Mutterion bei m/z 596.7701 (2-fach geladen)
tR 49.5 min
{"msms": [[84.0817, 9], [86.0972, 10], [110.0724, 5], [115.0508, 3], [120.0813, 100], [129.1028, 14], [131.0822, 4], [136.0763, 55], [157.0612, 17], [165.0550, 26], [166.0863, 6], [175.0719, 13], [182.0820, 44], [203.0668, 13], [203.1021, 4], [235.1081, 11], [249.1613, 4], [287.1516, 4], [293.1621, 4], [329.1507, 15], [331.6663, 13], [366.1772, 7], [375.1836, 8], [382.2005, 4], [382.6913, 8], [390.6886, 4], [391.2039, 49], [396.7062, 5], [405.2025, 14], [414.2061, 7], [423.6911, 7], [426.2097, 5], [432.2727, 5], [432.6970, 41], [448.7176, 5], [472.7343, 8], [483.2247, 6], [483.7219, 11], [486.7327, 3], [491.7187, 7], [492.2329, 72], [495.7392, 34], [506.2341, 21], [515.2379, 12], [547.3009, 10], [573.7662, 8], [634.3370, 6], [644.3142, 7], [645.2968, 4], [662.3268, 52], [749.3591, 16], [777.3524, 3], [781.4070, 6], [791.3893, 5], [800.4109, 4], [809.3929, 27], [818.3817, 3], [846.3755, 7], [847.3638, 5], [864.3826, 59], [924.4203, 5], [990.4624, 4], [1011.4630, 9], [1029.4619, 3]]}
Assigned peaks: 182.08: y1 +Y; 329.15: y2 +F; 990.46: y7; 495.74: y7^2; 203.07: b2 +SD; 506.23: b4 +FR; 634.34: b5 +K; 749.36: b6 +D; 375.18: b6^2; 864.38: b7 +D; 432.70: b7^2; 1011.46: b8 +F; 486.73: y7-H2O^2; 366.18: b6-H2O^2; 846.38: b7-H2O; 847.36: b7-NH3; 423.69: b7-H2O^2; 175.07: a2; 432.27: internal-FRK; 547.30: internal-DFRK; 84.08: immonium K-NH3; 120.08: immonium F; 136.08: immonium Y
Sequence: SDFRKDDFY
Match confidence: very strong
Other candidates: nothing close
Modifications: none
Molecular formula: C54H73N13O18
Calculated mass: 1191.5197 Da
Precursor mass error: +5.0 ppm
Protein match: Vezatin (VEZT, Q9HBM0)
Organism: Homo sapiens
Neutral mass: 1191.526 Da

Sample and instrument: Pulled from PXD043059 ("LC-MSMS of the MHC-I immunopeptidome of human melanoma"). Origin (species): Homo sapiens. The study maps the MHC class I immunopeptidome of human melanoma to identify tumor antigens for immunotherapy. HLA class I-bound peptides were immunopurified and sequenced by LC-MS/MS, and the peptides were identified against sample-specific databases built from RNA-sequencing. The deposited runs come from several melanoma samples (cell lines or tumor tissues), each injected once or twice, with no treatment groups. Experimental condition: extract: MHC class I immunoprecipitated peptides. Prep note: protease digestion skipped. These spectra were measured on orbitrap.